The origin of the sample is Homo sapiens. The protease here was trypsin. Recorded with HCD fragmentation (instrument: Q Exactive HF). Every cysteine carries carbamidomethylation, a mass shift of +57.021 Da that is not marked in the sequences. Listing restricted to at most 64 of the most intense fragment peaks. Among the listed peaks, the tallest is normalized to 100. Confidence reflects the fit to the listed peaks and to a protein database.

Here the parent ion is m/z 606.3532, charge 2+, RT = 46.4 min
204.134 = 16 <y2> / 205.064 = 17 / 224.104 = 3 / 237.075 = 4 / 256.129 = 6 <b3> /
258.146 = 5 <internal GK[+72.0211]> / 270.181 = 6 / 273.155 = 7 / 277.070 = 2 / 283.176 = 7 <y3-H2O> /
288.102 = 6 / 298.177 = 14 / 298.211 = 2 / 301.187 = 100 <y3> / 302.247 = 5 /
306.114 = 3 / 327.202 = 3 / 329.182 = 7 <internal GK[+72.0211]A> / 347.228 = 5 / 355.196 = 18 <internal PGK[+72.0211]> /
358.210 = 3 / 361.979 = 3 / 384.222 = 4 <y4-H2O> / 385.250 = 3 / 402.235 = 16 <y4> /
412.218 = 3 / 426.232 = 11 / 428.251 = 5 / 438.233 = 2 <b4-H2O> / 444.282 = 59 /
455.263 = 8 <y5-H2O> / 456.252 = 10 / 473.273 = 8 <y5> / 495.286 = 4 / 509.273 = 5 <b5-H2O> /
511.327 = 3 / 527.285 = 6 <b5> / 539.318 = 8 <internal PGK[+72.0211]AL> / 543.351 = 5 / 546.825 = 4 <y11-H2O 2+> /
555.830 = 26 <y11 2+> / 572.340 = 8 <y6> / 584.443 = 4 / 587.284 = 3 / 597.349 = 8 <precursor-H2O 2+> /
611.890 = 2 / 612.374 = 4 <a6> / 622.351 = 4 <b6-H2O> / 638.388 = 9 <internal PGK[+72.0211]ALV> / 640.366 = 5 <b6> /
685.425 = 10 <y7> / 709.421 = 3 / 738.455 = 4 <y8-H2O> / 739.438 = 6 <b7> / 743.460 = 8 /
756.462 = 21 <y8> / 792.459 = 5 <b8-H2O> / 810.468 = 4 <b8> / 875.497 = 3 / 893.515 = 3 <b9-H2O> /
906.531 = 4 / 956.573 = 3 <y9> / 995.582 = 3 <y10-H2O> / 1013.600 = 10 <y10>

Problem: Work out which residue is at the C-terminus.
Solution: Lysine, written K.

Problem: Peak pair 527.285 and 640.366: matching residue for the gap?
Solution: It works out to 113.081, which fits leucine or isoleucine (L/I) (residue mass 113.084).

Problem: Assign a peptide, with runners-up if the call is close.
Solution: TPGK[+72.0211]ALVATPGK
Probability: 90%
Runners-up: none

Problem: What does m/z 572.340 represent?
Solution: It is y6 at m/z 572.340: the last 6 residues (VATPGK), charge 1+.

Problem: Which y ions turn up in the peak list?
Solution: y2, y3, y4, y5, y6, y7, y8, y9, y10 and y11.

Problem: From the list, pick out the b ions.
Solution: b3, b5, b6, b7 and b8.